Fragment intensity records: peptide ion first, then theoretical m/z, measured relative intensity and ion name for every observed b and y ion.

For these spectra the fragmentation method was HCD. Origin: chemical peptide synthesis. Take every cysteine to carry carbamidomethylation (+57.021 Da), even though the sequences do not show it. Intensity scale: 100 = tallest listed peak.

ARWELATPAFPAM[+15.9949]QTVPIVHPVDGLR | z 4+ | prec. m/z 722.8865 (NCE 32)
175.119,8% <y1>
280.164,3% <y5²⁺>
288.203,1% <y2>
298.171,5% <y8³⁺>
328.690,7% <y6²⁺>
345.224,28% <y3>
364.198,1% <b6²⁺>
368.217,1% <y10³⁺>
397.219,16% <y7²⁺>
414.722,7% <b7²⁺>
446.754,4% <y8²⁺>
460.251,5% <y4>
463.248,15% <b8²⁺>
498.767,10% <b9²⁺>
526.620,8% <y14³⁺>
543.267,3% <b4>
550.299,2% <y15³⁺>
551.822,46% <y10²⁺>
559.320,3% <y5>
572.301,7% <b10²⁺>
582.650,100% <y16³⁺>
601.356,10% <y11²⁺>
620.827,4% <b11²⁺>
631.673,18% <y17³⁺>
651.880,8% <y12²⁺>
656.373,67% <y6>
687.703,4% <y19³⁺>
715.909,9% <y13²⁺>
721.386,1% <y20³⁺>
727.389,8% <b6>
777.409,3% <b21³⁺>
789.427,10% <y14²⁺>
793.432,22% <y7>
810.431,10% <b22³⁺>
824.946,7% <y15²⁺>
828.436,41% <b7>
873.472,26% <y16²⁺>
892.500,8% <y8>
925.489,2% <b8>
947.006,2% <y17²⁺>
996.526,42% <b9>
1005.584,2% <y9>
1031.051,2% <y19²⁺>
1102.637,45% <y10>
1143.595,50% <b10>
1201.705,4% <y11>
1302.753,3% <y12>
1311.684,2% <b12>

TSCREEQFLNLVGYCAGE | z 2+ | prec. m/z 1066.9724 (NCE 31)
148.060,8% <y1>
205.082,10% <y2>
276.119,8% <y3>
436.150,100% <y4>
505.219,6% <b4>
576.261,11% <b9²⁺>
599.213,13% <y5>
633.283,44% <b10²⁺>
634.261,14% <b5>
656.234,32% <y6>
689.825,61% <b11²⁺>
739.359,10% <b12²⁺>
755.303,33% <y7>
763.304,23% <b6>
767.870,8% <b13²⁺>
849.401,2% <b14²⁺>
868.387,14% <y8>
891.362,28% <b7>
982.430,7% <y9>
1038.431,29% <b8>
1151.515,48% <b9>
1265.558,35% <b10>
1378.642,45% <b11>
1477.710,88% <b12>
1534.732,16% <b13>
1697.795,12% <b14>

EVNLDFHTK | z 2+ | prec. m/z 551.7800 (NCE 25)
147.113,7% <y1>
229.118,35% <b2>
248.160,19% <y2>
343.161,21% <b3>
380.703,4% <y6²⁺>
385.219,12% <y3>
437.725,45% <y7²⁺>
456.245,4% <b4>
487.259,14% <y8²⁺>
532.288,32% <y4>
571.272,4% <b5>
647.315,77% <y5>
718.341,1% <b6>
760.399,34% <y6>
855.400,5% <b7>
874.442,100% <y7>
956.447,4% <b8>
973.510,1% <y8>

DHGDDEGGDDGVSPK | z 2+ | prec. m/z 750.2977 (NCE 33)
147.113,24% <y1>
244.166,52% <y2>
253.093,100% <b2>
310.115,11% <b3>
331.198,38% <y3>
425.142,13% <b4>
487.287,23% <y5>
602.314,8% <y6>
669.211,9% <b6>
692.784,39% <y14²⁺>
831.384,19% <y9>
960.427,12% <y10>
1013.308,12% <b10>
1075.454,20% <y11>
1169.398,12% <b12>
1247.502,58% <y13>
1256.430,11% <b13>

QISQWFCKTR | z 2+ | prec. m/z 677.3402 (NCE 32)
175.119,13% <y1>
242.150,15% <b2>
276.167,14% <y2>
329.182,10% <b3>
356.184,1% <y5²⁺>
404.262,12% <y3>
449.224,10% <y6²⁺>
457.241,2% <b4>
513.253,4% <y7²⁺>
539.761,1% <b8²⁺>
556.769,22% <y8²⁺>
564.292,28% <y4>
613.311,6% <y9²⁺>
643.320,1% <b5>
711.361,56% <y5>
790.388,1% <b6>
897.440,53% <y6>
1025.499,16% <y7>
1112.531,100% <y8>
1225.615,4% <y9>

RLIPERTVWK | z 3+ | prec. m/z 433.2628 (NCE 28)
147.113,32% <y1>
240.668,1% <b4²⁺>
267.158,1% <y4²⁺>
270.192,9% <b2>
333.192,11% <y2>
345.208,8% <y5²⁺>
383.240,6% <b6²⁺>
383.277,14% <b3>
432.261,1% <y3>
433.764,27% <b7²⁺>
458.256,7% <y7²⁺>
483.298,81% <b8²⁺>
514.798,3% <y8²⁺>
533.308,3% <y4>
571.340,1% <y9²⁺>
576.338,100% <b9²⁺>
609.372,5% <b5>
689.409,1% <y5>
818.452,1% <y6>
915.505,6% <y7>
965.589,1% <b8>
1028.589,1% <y8>